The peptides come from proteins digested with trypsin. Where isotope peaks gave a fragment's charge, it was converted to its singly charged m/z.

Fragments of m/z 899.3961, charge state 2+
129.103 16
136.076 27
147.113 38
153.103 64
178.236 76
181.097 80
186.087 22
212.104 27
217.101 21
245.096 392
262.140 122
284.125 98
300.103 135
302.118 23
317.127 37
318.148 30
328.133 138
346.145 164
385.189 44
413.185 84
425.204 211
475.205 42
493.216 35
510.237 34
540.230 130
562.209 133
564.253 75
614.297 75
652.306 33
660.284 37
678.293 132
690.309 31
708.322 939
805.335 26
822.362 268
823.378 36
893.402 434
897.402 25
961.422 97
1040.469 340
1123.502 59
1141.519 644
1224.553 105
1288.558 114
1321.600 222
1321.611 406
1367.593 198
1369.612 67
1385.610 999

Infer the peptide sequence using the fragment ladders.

Precursor (2+) at m/z 899.3961: neutral mass 1796.778 Da.

y ions in order from the C-terminus, measured from water plus a proton (19.018):
y1 147.113: +128.095 = K
y2 262.140: +115.027 = D
y3 425.204: +163.064 = Y
y4 540.230: +115.026 = D
y6 708.322: +168.092 = perhaps A + P (order unknown)
y7 822.362: +114.040 = N
y8 893.402: +71.040 = A
y9 1040.469: +147.067 = F
y10 1141.519: +101.050 = T
y11 1288.558: +147.039 = M(+15.99)
y12 1385.610: +97.052 = P
Difference between MH+ and the last y ion: 412.17 = an unread stretch

b series read N-terminus first; origin at a proton (1.007):
b(n) 300.103: +299.096 = an unread stretch
b(n) 413.185: +113.082 = L/I
b(n) 510.237: +97.052 = P

From these steps alone: [gap 299.096]LPM(ox)TFAN[gap 168.092]DYDK. L stands for leucine or isoleucine, which have the same mass.

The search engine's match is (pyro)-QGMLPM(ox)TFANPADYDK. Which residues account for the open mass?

299.096 = (pyro)-QGM (calculated 299.094)
168.092 = PA (calculated 168.090)
Peptide mass: 1796.775 Da (calculated).

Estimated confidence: 99%
Matched peaks:
y12: 1385.610
y6: 708.322
y10: 1141.519
y8: 893.402
y12-CH4SO: 1321.611
internal PM(ox): 245.096
y9: 1040.469
y7: 822.362
y3: 425.204
y12-H2O: 1367.593
internal PM(ox)T: 346.145
internal PM(ox)T-H2O: 328.133
b3: 300.103
internal PM(ox)TFAN: 678.293
y4: 540.230
y2: 262.140
y11: 1288.558
y11-CH4SO: 1224.553
internal PAD: 284.125
b4: 413.185
internal PM(ox)TFA: 564.253
y10-H2O: 1123.502
a4: 385.189
y1: 147.113
b5-NH3: 493.216
b5: 510.237
y6-H2O: 690.309
Imm-Y: 136.076
internal NP: 212.104
y7-NH3: 805.335
internal AN: 186.087
internal PM(ox)-CO: 217.101
y1-H2O: 129.103